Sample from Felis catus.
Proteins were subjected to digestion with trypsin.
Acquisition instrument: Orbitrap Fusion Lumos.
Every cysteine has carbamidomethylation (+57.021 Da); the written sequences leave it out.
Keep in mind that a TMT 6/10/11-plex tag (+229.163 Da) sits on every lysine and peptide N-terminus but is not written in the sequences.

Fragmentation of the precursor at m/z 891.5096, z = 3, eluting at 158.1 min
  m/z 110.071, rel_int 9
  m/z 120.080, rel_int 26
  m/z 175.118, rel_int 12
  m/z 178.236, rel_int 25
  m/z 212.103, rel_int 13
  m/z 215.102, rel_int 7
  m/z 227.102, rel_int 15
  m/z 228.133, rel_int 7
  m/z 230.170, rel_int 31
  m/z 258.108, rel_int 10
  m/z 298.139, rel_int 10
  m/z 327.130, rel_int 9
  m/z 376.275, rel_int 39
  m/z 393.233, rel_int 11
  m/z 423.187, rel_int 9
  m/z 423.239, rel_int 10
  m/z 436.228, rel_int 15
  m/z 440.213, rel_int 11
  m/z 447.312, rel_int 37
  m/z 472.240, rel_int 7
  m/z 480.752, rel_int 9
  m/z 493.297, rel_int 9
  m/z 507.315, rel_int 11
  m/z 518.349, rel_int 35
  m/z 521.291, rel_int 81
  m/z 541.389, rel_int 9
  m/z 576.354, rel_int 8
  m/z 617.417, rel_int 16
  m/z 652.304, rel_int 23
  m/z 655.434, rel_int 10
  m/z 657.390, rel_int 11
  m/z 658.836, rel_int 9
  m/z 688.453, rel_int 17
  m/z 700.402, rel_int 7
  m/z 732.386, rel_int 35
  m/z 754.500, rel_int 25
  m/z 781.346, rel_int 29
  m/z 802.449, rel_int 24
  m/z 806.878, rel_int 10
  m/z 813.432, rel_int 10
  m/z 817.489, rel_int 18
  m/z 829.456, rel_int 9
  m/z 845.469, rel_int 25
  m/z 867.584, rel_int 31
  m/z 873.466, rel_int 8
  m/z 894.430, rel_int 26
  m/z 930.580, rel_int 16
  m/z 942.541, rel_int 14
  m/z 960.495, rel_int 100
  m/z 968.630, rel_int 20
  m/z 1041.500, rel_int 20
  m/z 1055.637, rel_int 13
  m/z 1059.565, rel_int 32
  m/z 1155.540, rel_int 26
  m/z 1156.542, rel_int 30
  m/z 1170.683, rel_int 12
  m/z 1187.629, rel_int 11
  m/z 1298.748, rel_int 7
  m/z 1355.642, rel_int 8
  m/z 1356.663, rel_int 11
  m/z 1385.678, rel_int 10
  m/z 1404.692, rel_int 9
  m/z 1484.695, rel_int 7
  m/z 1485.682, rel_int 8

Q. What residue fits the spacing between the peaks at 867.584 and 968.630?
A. Between the peaks lies a gap of 101.046, matching threonine (T), for which the residue mass is 101.048.

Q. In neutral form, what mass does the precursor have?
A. 2671.507 Da; that is (m/z − 1.00728) times 3.

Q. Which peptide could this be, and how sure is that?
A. VLVNVLTSDQTEDVLEAVAAK
Probability: 0.99
Alternatives: none in contention

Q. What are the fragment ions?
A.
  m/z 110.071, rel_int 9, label ?
  m/z 120.080, rel_int 26, label ?
  m/z 175.118, rel_int 12, label ?
  m/z 178.236, rel_int 25, label ?
  m/z 212.103, rel_int 13, label ?
  m/z 215.102, rel_int 7, label ?
  m/z 227.102, rel_int 15, label ?
  m/z 228.133, rel_int 7, label ?
  m/z 230.170, rel_int 31, label intact tag
  m/z 258.108, rel_int 10, label ?
  m/z 298.139, rel_int 10, label ?
  m/z 327.130, rel_int 9, label ?
  m/z 376.275, rel_int 39, label y1
  m/z 393.233, rel_int 11, label ?
  m/z 423.187, rel_int 9, label ?
  m/z 423.239, rel_int 10, label ?
  m/z 436.228, rel_int 15, label ?
  m/z 440.213, rel_int 11, label ?
  m/z 447.312, rel_int 37, label y2
  m/z 472.240, rel_int 7, label ?
  m/z 480.752, rel_int 9, label ?
  m/z 493.297, rel_int 9, label ?
  m/z 507.315, rel_int 11, label ?
  m/z 518.349, rel_int 35, label y3
  m/z 521.291, rel_int 81, label ?
  m/z 541.389, rel_int 9, label b3
  m/z 576.354, rel_int 8, label ?
  m/z 617.417, rel_int 16, label y4
  m/z 652.304, rel_int 23, label ?
  m/z 655.434, rel_int 10, label b4
  m/z 657.390, rel_int 11, label ?
  m/z 658.836, rel_int 9, label ?
  m/z 688.453, rel_int 17, label y5
  m/z 700.402, rel_int 7, label ?
  m/z 732.386, rel_int 35, label ?
  m/z 754.500, rel_int 25, label b5
  m/z 781.346, rel_int 29, label ?
  m/z 802.449, rel_int 24, label ?
  m/z 806.878, rel_int 10, label ?
  m/z 813.432, rel_int 10, label ?
  m/z 817.489, rel_int 18, label y6
  m/z 829.456, rel_int 9, label ?
  m/z 845.469, rel_int 25, label ?
  m/z 867.584, rel_int 31, label b6
  m/z 873.466, rel_int 8, label ?
  m/z 894.430, rel_int 26, label ?
  m/z 930.580, rel_int 16, label y7
  m/z 942.541, rel_int 14, label ?
  m/z 960.495, rel_int 100, label ?
  m/z 968.630, rel_int 20, label b7
  m/z 1041.500, rel_int 20, label ?
  m/z 1055.637, rel_int 13, label ?
  m/z 1059.565, rel_int 32, label ?
  m/z 1155.540, rel_int 26, label ?
  m/z 1156.542, rel_int 30, label ?
  m/z 1170.683, rel_int 12, label b9
  m/z 1187.629, rel_int 11, label ?
  m/z 1298.748, rel_int 7, label b10
  m/z 1355.642, rel_int 8, label ?
  m/z 1356.663, rel_int 11, label ?
  m/z 1385.678, rel_int 10, label ?
  m/z 1404.692, rel_int 9, label ?
  m/z 1484.695, rel_int 7, label ?
  m/z 1485.682, rel_int 8, label ?

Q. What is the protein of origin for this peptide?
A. Sorting nexin-17 (SNX17, A0ABI7X699), residues 129 to 149.

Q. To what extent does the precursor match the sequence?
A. The computed m/z is 891.5089; the error is therefore +0.8 ppm.

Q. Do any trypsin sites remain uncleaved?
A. No missed cleavages.

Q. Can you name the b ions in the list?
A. b3, b4, b5, b6, b7, b9 and b10.